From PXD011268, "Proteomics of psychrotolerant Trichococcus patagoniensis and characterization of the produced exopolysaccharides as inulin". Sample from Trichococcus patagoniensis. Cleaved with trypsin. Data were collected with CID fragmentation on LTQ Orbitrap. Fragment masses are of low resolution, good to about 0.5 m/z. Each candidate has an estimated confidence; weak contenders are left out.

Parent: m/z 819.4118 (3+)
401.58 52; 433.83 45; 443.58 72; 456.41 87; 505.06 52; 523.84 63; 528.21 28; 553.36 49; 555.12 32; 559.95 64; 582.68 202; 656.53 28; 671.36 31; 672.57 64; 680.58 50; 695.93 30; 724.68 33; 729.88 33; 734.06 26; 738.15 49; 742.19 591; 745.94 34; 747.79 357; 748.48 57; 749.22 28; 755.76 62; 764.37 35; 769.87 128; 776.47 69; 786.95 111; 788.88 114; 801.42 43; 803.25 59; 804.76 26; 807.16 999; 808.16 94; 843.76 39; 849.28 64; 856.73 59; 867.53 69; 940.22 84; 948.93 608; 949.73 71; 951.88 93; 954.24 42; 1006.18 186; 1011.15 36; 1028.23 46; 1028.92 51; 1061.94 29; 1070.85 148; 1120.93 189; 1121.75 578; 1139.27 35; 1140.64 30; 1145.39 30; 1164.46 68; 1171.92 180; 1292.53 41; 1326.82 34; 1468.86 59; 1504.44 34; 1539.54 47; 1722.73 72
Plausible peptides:
#1 ITTEDPLNNFFPDTGKINTYR - 0.99
PTMs: none
Elemental formula: C110H166N28O36
Monoisotopic mass: 2455.2020 Da
Share of listed intensity explained: 43%
Cleavages seen: 10 of 20
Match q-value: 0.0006
Order not fixed by the main ion series: P6-N8, P12-I17, N18-R21
Peak labels: y4 (553.36); y10++ (582.68); y11++ (656.53); y12++ (729.88); y19-H2O+++ (742.19); y6-H2O (776.47); y13++ (786.95); y16-H2O++ (940.22); y16++ (948.93); y17++ (1006.18); y18++ (1070.85); y19++ (1121.75); b10 (1145.39); y10 (1164.46); y20++ (1171.92); b11 (1292.53)